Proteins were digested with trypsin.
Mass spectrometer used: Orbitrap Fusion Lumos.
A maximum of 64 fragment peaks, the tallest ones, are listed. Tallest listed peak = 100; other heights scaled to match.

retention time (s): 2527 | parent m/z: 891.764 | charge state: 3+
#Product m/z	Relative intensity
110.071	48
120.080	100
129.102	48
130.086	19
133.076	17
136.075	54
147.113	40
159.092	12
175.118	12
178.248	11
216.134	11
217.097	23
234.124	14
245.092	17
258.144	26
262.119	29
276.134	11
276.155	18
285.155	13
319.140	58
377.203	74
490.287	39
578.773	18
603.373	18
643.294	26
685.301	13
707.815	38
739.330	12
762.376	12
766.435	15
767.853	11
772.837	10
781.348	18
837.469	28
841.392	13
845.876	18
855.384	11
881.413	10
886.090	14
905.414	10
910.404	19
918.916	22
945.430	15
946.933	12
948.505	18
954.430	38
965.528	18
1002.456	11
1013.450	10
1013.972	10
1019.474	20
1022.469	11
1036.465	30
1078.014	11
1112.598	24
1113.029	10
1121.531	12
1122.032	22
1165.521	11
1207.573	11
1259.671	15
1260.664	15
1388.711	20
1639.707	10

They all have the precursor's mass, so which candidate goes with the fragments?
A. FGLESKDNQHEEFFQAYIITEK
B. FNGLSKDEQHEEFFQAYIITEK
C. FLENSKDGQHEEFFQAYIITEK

Which one? B, FNGLSKDEQHEEFFQAYIITEK. Matched b and y ions per candidate: 18 for A, 24 for B and 18 for C.

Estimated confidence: 0.99
Fragment matches: 147.113 y1 +K, 276.155 y2 +E, 377.203 y3 +T, 490.287 y4 +I, 603.373 y5 +I, 766.435 y6 +Y, 837.469 y7 +A, 965.528 y8 +Q, 1112.598 y9 +F, 1259.671 y10 +F, 1388.711 y11 +E, 1013.972 y16 2+, 1078.014 y17 2+ +K, 1121.531 y18 2+ +S, 262.119 b2 +FN, 319.140 b3 +G, 762.376 b7, 1019.474 b9 +EQ, 578.773 b10 2+ +H, 643.294 b11 2+ +E, 707.815 b12 2+ +E, 781.348 b13 2+ +F, 918.916 b15 2+ +FQ, 954.430 b16 2+ +A, 129.102 y1-H2O, 130.086 y1-NH3, 258.144 y2-H2O, 948.505 y8-NH3, 1113.029 y18-NH3 2+, 245.092 b2-NH3, 1002.456 b9-NH3, 772.837 b13-NH3 2+, 845.876 b14-H2O 2+, 910.404 b15-NH3 2+, 945.430 b16-H2O 2+, 234.124 a2, 886.090 p-NH3 3+, 216.134 int. SK, 276.134 int. FQ, 285.155 int. NGL, 110.071 imm. H, 120.080 imm. F, 136.075 imm. Y, 1122.032 y18 2+ 13C, 1260.664 y10 13C